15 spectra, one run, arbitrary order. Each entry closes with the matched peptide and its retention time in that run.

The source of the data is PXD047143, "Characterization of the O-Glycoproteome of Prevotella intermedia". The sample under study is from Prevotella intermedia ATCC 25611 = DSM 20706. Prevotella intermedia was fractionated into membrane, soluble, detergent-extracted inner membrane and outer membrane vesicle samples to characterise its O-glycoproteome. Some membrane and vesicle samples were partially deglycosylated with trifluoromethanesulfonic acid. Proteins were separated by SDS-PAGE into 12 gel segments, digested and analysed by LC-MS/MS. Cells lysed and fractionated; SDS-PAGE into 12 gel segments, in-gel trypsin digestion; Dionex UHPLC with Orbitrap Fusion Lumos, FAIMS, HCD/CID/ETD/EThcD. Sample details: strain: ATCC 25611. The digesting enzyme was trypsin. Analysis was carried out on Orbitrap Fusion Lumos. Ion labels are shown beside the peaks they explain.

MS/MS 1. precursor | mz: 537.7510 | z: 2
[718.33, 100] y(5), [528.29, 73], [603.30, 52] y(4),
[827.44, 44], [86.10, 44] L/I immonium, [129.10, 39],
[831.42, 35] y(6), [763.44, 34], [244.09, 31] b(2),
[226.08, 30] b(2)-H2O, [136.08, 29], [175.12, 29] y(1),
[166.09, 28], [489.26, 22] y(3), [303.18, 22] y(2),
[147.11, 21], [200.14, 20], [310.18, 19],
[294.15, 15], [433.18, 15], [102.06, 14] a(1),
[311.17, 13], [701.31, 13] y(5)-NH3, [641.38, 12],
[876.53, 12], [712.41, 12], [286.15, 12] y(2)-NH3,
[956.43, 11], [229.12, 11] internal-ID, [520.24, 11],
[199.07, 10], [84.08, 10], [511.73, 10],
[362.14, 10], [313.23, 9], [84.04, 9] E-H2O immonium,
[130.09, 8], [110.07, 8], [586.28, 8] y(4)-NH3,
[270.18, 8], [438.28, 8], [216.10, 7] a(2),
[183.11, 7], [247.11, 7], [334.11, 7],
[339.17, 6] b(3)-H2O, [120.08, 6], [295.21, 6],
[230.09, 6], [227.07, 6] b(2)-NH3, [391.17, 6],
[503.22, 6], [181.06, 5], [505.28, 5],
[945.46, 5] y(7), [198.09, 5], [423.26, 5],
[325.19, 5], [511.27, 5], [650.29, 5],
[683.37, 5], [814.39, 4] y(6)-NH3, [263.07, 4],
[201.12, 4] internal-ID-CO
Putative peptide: ENIDNWQR (confident, 99%)
Apparently also in the isolation window: VM[Oxidation]DAIPQQR [z=2] - b(2) 247.11, b(3) 362.14, b(4) 433.18, y(4) 528.29, y(5) 641.38, y(6) 712.41, y(7) 827.44
RT: 27.5 min

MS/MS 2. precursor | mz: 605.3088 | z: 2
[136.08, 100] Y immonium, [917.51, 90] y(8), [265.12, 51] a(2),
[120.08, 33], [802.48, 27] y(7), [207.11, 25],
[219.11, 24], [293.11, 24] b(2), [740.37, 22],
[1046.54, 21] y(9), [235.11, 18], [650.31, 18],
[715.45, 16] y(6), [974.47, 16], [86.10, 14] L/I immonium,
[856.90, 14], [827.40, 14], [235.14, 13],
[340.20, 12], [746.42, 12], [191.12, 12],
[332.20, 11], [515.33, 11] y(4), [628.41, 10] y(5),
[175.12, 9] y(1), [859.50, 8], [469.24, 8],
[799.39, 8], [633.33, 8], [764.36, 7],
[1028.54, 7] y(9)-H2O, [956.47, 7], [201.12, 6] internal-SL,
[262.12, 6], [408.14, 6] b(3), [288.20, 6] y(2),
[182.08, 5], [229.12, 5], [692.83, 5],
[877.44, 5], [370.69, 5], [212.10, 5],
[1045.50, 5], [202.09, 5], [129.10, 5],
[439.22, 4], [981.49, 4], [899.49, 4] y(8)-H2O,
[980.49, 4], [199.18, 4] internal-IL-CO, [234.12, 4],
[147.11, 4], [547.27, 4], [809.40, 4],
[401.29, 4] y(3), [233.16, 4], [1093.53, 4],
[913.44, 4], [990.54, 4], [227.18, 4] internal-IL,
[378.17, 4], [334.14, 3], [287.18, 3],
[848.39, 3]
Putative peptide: YEDSSLNILR (confident, 99%)
RT: 38.6 min

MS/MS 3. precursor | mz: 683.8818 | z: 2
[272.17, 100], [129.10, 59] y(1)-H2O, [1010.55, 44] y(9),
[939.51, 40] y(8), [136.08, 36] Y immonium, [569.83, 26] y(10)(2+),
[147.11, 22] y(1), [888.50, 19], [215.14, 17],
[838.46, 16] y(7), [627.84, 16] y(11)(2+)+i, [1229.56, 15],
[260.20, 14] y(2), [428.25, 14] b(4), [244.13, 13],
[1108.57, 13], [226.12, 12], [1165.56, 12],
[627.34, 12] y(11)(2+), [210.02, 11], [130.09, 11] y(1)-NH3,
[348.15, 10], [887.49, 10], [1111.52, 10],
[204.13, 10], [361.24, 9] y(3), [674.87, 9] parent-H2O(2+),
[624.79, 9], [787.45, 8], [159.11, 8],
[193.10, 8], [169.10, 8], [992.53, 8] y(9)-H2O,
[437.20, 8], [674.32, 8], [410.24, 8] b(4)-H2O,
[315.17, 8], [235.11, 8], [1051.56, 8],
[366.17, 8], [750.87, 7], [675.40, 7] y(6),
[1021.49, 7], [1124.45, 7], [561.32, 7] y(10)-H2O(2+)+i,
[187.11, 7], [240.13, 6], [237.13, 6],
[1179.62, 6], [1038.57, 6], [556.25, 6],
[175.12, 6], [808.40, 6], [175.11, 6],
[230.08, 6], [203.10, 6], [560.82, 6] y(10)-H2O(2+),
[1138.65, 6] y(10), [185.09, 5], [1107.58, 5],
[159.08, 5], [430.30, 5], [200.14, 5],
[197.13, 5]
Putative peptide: IDKATYNSLTLK (confident, 99%)
Apparently also in the isolation window: VSAGYTNNQGILK [z=2] - b(2) 187.11, b(4) 315.17, y(4) 430.30, y(8) 887.49, y(10) 1107.58
RT: 29.6 min

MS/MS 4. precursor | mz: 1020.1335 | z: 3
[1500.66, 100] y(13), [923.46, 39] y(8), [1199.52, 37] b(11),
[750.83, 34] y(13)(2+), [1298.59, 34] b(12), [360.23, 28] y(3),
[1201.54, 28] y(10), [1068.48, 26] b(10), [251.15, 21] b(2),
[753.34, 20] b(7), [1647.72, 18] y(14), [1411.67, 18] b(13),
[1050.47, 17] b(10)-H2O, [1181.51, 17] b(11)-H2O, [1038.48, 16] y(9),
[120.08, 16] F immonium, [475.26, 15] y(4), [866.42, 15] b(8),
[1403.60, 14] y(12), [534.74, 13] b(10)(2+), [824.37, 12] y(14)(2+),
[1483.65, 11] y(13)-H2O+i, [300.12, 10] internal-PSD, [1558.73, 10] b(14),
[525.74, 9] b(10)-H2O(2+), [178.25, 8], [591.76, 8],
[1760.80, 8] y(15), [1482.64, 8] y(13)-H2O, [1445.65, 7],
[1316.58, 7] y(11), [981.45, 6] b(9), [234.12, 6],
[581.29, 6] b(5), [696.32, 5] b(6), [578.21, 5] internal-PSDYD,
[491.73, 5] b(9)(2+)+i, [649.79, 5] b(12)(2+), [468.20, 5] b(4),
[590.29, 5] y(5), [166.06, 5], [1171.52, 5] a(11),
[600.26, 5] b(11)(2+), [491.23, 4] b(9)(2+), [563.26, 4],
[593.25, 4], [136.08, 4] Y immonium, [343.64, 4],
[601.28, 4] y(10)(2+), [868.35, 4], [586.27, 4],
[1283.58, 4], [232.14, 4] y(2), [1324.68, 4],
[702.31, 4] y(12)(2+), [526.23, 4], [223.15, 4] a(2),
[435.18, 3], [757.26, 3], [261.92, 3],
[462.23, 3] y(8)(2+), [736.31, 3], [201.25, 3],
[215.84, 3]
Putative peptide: LHGC[Carbamidomethyl]IDGIDSMVLFPSDYDGLYDDKGR (confident, 99%)
RT: 49.0 min

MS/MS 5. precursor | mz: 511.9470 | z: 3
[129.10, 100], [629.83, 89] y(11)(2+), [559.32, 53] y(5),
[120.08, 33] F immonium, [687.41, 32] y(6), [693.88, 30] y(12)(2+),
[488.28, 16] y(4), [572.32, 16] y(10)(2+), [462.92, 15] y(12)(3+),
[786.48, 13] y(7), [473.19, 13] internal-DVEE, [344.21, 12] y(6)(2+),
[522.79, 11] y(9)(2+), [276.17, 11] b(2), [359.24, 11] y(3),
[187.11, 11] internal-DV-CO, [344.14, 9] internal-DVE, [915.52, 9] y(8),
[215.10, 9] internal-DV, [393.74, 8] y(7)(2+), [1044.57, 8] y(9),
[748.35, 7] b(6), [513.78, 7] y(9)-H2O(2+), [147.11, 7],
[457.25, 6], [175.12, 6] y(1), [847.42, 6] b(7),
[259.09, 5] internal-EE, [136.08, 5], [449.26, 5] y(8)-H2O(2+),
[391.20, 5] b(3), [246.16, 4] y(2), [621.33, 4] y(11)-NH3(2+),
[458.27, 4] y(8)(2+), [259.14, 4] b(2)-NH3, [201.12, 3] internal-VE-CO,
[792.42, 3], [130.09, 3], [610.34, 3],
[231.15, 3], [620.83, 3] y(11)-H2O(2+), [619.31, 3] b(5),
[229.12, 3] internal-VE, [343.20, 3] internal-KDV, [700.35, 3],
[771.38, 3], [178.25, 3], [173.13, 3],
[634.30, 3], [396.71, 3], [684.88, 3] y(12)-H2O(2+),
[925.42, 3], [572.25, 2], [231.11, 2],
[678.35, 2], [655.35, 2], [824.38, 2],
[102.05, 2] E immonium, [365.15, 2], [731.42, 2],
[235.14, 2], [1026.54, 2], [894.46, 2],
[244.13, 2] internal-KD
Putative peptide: FKDVEEVKAEIAR (confident, 99%)
RT: 29.4 min

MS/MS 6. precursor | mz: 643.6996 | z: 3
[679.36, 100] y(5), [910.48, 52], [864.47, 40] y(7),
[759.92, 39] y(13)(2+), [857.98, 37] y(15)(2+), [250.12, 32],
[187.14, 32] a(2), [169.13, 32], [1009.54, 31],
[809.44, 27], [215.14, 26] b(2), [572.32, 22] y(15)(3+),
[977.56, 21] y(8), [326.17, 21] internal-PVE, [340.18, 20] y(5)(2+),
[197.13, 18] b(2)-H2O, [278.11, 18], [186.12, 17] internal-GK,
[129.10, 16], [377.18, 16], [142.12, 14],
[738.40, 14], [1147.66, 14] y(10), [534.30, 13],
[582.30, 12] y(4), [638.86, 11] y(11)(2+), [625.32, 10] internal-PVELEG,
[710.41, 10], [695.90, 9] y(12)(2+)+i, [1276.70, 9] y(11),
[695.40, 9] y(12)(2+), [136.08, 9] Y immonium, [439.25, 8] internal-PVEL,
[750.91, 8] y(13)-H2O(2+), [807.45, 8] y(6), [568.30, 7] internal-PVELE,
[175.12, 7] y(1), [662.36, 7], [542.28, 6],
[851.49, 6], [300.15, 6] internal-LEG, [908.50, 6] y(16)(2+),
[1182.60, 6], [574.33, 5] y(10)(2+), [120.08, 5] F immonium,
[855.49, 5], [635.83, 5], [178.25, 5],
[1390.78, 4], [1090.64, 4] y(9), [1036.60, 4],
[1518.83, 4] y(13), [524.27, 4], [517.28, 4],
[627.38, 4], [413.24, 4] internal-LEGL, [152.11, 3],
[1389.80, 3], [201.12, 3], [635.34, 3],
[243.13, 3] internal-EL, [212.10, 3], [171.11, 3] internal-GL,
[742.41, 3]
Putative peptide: ITPVELEGLLGKPPFYR (confident, 99%)
RT: 51.0 min

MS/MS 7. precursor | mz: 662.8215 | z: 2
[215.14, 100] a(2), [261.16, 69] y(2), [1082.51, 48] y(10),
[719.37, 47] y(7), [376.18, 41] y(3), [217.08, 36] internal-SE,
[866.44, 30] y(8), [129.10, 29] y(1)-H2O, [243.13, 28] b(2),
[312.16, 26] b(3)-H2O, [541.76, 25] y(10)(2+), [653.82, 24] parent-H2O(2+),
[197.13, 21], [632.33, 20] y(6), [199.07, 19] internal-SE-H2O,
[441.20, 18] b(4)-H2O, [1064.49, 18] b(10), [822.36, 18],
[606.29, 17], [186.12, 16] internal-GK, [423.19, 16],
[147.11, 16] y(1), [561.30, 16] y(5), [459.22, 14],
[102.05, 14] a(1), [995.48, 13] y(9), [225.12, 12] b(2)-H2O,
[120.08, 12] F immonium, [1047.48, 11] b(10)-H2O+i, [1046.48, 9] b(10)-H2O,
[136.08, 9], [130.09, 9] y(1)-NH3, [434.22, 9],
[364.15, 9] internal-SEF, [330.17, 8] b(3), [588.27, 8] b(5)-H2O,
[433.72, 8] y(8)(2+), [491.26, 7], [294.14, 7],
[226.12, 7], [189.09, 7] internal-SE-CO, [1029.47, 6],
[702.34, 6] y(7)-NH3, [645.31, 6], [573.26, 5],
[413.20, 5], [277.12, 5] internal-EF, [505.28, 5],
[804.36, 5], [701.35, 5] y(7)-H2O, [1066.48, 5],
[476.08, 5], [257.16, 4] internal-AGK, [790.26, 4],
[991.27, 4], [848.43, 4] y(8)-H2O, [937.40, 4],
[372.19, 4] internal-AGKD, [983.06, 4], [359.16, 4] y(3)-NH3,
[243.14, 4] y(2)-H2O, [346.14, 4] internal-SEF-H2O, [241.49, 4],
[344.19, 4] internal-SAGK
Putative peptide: ELSEFSAGKDNK (confident, 99%)
RT: 24.0 min

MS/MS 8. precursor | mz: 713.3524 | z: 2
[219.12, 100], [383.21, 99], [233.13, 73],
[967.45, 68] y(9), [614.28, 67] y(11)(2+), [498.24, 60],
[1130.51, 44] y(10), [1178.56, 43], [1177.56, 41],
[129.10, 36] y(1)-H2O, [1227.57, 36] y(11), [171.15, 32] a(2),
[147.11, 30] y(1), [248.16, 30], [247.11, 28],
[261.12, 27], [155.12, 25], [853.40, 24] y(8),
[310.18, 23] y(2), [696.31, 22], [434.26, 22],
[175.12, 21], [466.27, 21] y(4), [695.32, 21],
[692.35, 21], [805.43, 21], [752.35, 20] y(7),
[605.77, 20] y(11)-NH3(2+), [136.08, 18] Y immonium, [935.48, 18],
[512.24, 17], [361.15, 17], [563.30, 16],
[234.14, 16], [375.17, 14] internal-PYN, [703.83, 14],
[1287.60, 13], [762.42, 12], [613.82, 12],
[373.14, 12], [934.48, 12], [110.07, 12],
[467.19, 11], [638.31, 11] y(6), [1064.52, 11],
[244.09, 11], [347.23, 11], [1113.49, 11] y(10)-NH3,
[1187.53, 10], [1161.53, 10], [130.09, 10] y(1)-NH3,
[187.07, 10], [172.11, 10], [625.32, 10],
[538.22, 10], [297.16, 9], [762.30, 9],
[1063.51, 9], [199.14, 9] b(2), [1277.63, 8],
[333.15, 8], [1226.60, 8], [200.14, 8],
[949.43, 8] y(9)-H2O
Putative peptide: VVPYNTNGDGVYK (confident, 99%)
Apparently also in the isolation window: M[Oxidation]VNEELEESVTK [z=2] - b(2) 247.11, y(2) 248.16, y(3) 347.23, b(3) 361.15, y(4) 434.26, y(5) 563.30, y(6) 692.35, y(7) 805.43, y(8) 934.48, y(9) 1063.51, y(10) 1177.56
RT: 29.8 min

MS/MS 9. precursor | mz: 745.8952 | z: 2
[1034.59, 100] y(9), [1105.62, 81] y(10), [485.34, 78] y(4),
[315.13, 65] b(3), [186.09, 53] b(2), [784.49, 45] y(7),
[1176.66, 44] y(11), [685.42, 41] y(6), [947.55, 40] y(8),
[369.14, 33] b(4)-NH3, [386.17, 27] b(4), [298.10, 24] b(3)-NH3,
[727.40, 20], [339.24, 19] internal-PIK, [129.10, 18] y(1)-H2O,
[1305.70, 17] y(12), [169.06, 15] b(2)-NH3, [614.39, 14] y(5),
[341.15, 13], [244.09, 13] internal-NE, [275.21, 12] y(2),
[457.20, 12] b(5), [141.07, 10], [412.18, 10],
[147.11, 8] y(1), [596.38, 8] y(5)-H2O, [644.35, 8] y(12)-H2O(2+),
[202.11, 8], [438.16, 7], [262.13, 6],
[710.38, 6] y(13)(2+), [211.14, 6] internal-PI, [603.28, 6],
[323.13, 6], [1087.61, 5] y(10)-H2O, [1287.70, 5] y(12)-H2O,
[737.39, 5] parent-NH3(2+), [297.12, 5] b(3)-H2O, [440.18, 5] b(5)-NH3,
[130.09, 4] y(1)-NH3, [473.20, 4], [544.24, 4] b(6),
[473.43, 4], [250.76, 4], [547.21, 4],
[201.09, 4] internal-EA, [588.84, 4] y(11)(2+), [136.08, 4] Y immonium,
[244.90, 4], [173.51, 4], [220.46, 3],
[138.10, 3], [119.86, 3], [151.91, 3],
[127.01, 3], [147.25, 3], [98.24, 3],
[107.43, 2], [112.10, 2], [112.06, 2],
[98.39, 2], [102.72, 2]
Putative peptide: ANEAASYVAEPIKK (confident, 99%)
RT: 26.6 min

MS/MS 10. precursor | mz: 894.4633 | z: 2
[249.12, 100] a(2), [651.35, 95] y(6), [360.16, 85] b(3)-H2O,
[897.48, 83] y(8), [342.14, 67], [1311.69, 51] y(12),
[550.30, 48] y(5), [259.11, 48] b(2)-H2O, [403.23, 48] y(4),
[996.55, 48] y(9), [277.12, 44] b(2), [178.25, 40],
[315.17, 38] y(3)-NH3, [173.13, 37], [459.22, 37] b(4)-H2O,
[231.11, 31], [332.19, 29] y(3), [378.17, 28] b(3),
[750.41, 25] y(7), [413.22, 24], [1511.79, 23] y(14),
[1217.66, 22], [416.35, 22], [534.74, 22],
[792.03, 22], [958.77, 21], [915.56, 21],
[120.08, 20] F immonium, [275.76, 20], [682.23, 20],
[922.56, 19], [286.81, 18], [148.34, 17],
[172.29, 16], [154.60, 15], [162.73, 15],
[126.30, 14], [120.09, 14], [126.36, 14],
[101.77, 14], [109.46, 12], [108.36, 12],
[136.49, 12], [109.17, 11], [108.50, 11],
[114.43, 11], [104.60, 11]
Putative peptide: EFTVSDLVFVTFAQGK (confident, 99%)
RT: 73.1 min

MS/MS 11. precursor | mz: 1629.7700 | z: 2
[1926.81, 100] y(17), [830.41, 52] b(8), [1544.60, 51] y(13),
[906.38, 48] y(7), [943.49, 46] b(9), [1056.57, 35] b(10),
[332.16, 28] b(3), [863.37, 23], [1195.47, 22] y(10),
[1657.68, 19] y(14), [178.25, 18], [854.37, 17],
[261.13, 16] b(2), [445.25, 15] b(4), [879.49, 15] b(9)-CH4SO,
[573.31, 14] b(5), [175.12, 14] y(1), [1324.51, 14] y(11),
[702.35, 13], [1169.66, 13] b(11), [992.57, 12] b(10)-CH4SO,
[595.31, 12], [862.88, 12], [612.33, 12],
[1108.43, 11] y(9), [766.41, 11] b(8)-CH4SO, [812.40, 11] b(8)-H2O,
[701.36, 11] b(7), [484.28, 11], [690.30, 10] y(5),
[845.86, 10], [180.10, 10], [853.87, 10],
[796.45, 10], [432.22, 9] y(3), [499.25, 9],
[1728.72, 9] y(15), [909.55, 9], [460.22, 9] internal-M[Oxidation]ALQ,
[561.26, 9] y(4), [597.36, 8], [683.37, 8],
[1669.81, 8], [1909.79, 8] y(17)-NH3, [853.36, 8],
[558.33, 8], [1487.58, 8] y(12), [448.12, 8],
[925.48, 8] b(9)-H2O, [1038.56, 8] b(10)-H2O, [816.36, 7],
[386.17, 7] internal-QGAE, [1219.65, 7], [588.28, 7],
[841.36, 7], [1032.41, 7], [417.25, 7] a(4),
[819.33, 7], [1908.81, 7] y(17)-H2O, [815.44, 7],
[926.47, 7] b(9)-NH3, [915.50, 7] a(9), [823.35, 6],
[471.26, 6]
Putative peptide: LM[Oxidation]ALQGAEILIYPTAIGYESSDSEEEQER (confident, 99%)
RT: 54.7 min

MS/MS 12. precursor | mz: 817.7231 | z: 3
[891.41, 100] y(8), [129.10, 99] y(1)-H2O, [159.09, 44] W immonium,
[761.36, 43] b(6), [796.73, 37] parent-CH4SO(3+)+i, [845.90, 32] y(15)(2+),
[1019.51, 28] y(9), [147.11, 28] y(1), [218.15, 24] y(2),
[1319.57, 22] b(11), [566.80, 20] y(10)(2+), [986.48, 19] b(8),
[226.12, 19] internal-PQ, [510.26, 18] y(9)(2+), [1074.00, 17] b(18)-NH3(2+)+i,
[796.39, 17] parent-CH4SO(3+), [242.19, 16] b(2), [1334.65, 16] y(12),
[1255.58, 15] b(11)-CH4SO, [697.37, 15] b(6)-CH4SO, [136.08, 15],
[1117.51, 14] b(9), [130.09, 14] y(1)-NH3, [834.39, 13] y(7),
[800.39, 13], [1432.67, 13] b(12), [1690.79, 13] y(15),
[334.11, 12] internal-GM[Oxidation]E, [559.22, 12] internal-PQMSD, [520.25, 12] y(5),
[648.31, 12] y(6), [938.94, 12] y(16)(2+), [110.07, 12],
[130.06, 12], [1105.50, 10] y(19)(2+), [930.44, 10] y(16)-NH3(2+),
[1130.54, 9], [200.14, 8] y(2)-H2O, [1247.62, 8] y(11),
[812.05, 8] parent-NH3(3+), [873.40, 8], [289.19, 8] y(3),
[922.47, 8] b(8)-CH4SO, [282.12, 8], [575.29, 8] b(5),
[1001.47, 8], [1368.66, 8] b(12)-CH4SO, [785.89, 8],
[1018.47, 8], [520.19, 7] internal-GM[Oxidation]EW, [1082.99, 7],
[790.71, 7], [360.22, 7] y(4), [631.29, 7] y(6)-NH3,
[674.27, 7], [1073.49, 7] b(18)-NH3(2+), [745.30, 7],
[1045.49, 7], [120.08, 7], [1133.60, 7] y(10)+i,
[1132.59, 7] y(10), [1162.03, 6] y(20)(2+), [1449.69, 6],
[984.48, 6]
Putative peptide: KLGM[Oxidation]EWPQMSDLKGWQC[Carbamidomethyl]AAAK (confident, 99%)
RT: 39.5 min

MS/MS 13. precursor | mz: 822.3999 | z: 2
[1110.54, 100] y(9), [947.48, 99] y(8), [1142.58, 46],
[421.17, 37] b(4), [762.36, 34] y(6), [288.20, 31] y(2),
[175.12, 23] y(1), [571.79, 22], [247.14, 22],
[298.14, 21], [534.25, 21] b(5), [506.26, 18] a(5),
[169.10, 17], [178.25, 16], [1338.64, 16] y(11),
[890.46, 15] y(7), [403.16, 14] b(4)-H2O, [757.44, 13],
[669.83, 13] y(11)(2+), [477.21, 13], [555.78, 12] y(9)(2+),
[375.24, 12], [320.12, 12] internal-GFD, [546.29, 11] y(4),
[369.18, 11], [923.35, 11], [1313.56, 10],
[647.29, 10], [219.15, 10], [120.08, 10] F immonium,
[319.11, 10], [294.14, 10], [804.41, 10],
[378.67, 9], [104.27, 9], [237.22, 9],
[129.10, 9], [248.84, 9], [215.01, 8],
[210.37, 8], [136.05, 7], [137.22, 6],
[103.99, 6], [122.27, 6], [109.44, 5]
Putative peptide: TGFDLYGKSEEEIR (confident, 99%)
RT: 34.7 min

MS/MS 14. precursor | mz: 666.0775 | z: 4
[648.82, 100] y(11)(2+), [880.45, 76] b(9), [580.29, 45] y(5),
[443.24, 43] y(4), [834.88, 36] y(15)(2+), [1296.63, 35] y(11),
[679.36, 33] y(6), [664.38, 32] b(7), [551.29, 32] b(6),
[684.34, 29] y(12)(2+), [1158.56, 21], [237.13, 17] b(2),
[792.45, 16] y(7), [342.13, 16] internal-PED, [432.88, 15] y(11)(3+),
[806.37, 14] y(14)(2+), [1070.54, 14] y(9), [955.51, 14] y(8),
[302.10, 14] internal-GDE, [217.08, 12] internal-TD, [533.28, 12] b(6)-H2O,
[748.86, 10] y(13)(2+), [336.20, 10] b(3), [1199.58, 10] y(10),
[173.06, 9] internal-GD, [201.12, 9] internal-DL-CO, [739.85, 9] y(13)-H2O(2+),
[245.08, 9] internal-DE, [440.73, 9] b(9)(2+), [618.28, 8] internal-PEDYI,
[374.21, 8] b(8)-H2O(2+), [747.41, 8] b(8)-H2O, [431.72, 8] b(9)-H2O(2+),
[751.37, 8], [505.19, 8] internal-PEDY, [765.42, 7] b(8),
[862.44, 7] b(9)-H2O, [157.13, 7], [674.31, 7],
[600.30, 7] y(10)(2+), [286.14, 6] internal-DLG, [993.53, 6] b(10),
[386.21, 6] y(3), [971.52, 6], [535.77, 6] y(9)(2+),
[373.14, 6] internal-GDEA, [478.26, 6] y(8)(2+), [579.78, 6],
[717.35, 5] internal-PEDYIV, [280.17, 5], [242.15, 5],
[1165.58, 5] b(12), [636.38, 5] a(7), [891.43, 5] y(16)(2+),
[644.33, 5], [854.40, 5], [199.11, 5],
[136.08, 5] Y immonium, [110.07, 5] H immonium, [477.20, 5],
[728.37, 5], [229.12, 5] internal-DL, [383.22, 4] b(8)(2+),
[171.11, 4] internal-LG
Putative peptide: VHVGSALTDLGDEAPEDYIVHGPNR (confident, 99%)
RT: 41.8 min

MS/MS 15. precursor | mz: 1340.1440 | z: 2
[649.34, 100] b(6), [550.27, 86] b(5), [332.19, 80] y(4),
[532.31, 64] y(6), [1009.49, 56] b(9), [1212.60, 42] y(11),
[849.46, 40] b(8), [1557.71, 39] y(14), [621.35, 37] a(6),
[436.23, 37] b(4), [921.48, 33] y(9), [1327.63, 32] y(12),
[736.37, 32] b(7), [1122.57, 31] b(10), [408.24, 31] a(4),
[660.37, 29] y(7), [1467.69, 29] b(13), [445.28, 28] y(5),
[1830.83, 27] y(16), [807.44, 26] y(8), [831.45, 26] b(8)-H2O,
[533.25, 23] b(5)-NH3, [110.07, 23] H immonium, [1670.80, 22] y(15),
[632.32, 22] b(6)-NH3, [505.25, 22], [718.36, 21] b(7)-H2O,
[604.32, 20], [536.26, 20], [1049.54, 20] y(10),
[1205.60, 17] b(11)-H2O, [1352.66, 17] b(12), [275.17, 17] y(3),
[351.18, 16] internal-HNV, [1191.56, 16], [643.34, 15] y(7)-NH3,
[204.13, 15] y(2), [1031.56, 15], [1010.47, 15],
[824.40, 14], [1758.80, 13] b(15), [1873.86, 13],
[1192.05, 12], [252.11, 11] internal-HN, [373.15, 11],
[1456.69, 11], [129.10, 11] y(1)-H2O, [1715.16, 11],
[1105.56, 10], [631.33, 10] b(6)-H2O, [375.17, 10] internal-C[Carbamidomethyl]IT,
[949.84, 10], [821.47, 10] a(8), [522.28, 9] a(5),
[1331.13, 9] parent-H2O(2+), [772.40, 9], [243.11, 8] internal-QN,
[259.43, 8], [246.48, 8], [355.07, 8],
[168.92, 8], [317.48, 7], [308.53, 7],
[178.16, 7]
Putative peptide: LGQHNVSLC[Carbamidomethyl]ITEDYQNFQSLGAGK (confident, 99%)
RT: 43.6 min